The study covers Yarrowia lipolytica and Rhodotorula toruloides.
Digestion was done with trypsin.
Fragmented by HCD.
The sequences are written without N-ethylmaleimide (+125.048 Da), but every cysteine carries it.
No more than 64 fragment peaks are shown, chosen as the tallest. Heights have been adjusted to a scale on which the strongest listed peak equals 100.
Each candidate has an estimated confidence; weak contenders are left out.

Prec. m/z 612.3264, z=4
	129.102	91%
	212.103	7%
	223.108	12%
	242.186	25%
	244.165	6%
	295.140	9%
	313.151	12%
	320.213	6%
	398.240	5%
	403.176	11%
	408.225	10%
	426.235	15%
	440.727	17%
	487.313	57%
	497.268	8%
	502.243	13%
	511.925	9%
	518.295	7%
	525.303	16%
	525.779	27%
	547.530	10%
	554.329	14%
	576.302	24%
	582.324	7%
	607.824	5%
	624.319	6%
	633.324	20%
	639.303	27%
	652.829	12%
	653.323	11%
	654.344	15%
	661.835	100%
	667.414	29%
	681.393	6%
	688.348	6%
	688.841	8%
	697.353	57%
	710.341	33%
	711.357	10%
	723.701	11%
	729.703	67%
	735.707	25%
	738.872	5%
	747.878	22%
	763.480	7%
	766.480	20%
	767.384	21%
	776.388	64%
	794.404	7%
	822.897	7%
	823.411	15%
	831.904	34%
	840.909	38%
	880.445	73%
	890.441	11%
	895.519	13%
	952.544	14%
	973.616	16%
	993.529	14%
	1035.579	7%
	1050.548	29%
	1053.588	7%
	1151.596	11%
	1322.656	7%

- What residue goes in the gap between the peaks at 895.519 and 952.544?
  Gap: 57.025 | Match: glycine (G) | Residue mass: 57.021

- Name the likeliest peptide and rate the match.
  IKPGGTIVEGTAGNTGIGLAHVCR, probability 0.98

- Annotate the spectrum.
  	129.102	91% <?>
	212.103	7% <int PGG>
	223.108	12% <?>
	242.186	25% <b2>
	244.165	6% <?>
	295.140	9% <?>
	313.151	12% <int PGGT>
	320.213	6% <?>
	398.240	5% <?>
	403.176	11% <y2>
	408.225	10% <?>
	426.235	15% <int PGGTI>
	440.727	17% <y7^2>
	487.313	57% <?>
	497.268	8% <y8^2>
	502.243	13% <y3>
	511.925	9% <?>
	518.295	7% <b11-18^2>
	525.303	16% <int PGGTIV>
	525.779	27% <y9^2>
	547.530	10% <?>
	554.329	14% <b6>
	576.302	24% <y10^2>
	582.324	7% <b13-18^2>
	607.824	5% <parent-18^4>
	624.319	6% <y11-18^2>
	633.324	20% <y11^2>
	639.303	27% <y4>
	652.829	12% <y12-18^2>
	653.323	11% <y12-17^2>
	654.344	15% <?>
	661.835	100% <y12^2>
	667.414	29% <b7>
	681.393	6% <?>
	688.348	6% <y13-18^2>
	688.841	8% <y13-17^2>
	697.353	57% <y13^2>
	710.341	33% <y5>
	711.357	10% <?>
	723.701	11% <?>
	729.703	67% <?>
	735.707	25% <y22^3>
	738.872	5% <y14-18^2>
	747.878	22% <y14^2>
	763.480	7% <?>
	766.480	20% <b8>
	767.384	21% <y15-18^2>
	776.388	64% <y15^2>
	794.404	7% <?>
	822.897	7% <?>
	823.411	15% <?>
	831.904	34% <y16-18^2>
	840.909	38% <y16^2>
	880.445	73% <y7>
	890.441	11% <y17^2>
	895.519	13% <b9>
	952.544	14% <b10>
	973.616	16% <?>
	993.529	14% <y8>
	1035.579	7% <b11-18>
	1050.548	29% <y9>
	1053.588	7% <b11>
	1151.596	11% <y10>
	1322.656	7% <y12>

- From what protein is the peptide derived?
  Cysteine synthase 1 (AAT19DRAFT_12031, A0A2T0AF42, Rhodotorula toruloides), residues 106 to 129; number of other genes with the same peptide: 2.